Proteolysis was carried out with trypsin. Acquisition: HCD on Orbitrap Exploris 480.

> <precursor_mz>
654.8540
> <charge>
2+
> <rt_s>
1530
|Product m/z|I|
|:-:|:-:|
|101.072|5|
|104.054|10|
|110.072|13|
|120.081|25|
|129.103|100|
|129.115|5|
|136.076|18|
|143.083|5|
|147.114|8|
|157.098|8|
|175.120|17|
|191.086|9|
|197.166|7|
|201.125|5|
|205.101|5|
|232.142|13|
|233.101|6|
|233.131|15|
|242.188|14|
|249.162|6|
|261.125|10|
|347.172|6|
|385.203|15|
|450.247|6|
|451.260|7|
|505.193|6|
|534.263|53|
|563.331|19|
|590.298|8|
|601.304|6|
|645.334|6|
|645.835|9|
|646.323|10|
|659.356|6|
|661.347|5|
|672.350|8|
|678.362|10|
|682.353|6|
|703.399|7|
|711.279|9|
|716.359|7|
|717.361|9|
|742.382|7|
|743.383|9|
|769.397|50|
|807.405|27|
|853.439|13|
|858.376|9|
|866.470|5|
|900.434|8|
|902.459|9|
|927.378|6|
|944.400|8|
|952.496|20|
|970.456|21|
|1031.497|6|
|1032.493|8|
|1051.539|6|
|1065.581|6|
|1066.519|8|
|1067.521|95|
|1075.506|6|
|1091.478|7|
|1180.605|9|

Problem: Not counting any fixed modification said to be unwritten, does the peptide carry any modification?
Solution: No, none.

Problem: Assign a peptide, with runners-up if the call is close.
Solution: KLPYEDLGFAR, 0.99

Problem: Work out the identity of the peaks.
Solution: 120.081 is imm(F), 129.115 is imm(R), 136.076 is imm(Y), 175.120 is y1, 242.188 is b2, 450.247 is y4, 505.193 is int PYED, 534.263 is y9^2+, 563.331 is y5, 678.362 is y6, 807.405 is y7, 970.456 is y8, 1067.521 is y9, 1180.605 is y10
Apparently also in the isolation window: AFPEHSLAVIMPAQSNPR, 3+, precursor 655.68. Ions: 601.304 is y5, 672.350 is y6, 769.397 is y7, 900.434 is y8, 952.496 is b9, 1065.581 is b10